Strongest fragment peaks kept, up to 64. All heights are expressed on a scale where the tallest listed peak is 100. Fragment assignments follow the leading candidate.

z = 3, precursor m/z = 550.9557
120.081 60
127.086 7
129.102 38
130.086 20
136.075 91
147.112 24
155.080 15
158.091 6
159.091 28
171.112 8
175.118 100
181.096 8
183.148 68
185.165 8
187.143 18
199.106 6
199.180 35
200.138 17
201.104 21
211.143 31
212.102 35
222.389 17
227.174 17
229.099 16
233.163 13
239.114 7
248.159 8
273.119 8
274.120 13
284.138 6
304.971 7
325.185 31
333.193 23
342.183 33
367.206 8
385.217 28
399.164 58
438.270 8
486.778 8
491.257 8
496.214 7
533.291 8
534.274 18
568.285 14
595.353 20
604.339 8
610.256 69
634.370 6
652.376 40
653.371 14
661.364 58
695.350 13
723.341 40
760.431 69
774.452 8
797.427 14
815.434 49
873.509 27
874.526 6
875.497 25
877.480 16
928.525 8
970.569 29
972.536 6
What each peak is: 147.112 = y_1, 248.159 = y_2, 385.217 = y_3, 595.353 = y_5, 652.376 = y_6, 815.434 = y_7, 928.525 = y_8, 284.138 = b_2, 399.164 = b_3, 496.214 = b_4, 610.256 = b_5, 723.341 = b_6, 129.102 = y_1-H2O, 130.086 = y_1-NH3, 367.206 = y_3-H2O, 634.370 = y_6-H2O, 797.427 = y_7-H2O, 695.350 = a_6, 325.185 = PNI internal, 438.270 = PNIL internal, 136.075 = immonium Y, 159.091 = immonium W
Putative IDs:
1. PWDPNILYGPLHTK: 99%
Elemental formula: C79H115N19O20 | Calculated monoisotopic mass: 1649.8566 Da | Error: -6.8 ppm | Cleavages seen: 11 of 13 | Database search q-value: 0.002 | Taxon: Mus musculus | Termini: one end was not made by the enzyme

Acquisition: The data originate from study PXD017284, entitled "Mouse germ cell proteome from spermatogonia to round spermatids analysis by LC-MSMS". Sample: Mus musculus. Digestion of the proteins employed trypsin. Measured on Q Exactive HF (HCD).